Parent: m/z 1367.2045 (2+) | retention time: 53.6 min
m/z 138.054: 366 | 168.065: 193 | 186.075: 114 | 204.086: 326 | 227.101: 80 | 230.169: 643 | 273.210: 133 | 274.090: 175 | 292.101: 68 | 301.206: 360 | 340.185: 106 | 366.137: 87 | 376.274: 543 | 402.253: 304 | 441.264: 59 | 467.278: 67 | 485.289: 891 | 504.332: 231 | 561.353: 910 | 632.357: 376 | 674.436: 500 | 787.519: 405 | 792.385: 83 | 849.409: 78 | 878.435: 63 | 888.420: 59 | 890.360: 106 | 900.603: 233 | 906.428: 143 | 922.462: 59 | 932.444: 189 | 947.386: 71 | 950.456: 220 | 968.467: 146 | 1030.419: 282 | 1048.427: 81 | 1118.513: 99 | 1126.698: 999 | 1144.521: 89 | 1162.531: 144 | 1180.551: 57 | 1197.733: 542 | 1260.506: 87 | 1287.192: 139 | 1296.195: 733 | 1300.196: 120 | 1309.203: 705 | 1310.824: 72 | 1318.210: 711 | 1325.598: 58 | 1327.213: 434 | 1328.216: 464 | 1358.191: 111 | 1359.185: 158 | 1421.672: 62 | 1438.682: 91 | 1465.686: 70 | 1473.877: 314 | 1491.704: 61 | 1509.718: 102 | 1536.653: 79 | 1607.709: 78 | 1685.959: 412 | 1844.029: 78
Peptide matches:
#1 [TMT6plex]-ATT[Phospho]FC[Carbamidomethyl]GTPDYIAPEILLGQK[TMT6plex] | 0.98
Chemical formula: C115[13C]8H196N25[15N]2O38PS
Calculated monoisotopic mass: 2732.3902 Da
Mass error: +1.6 ppm
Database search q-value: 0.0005
Protein's organism: Danio rerio
Peak annotations: 227.101 is internal PE, 230.169 is cleaved tag, 273.210 is a1+, 301.206 is b1+, 340.185 is internal PEI, 376.274 is y1+, 402.253 is b2+, 485.289 is b3-H3PO4+, 504.332 is y2+, 561.353 is y3+, 632.357 is b4-H3PO4+, 674.436 is y4+, 787.519 is y5+, 792.385 is b5-H3PO4+, 849.409 is b6-H3PO4+, 890.360 is b5+, 900.603 is y6+, 947.386 is b6+, 950.456 is b7-H3PO4+, 1030.419 is b7-H2O+, 1048.427 is b7+, 1126.698 is y8+, 1162.531 is b9-H3PO4+, 1197.733 is y9+, 1260.506 is b9+, 1310.824 is y10+, 1318.210 is parent-H3PO4++, 1325.598 is b10-H3PO4+, 1358.191 is parent-H2O++, 1438.682 is b11-H3PO4+, 1473.877 is y11+, 1509.718 is b12-H3PO4+, 1536.653 is b11+, 1685.959 is y13+, 1844.029 is y15+

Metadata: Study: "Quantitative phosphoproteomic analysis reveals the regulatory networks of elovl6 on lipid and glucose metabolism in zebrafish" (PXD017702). The sample is from Danio rerio. Enzyme: trypsin. The mass spectrometer used was Q Exactive Plus, with HCD as the fragmentation method.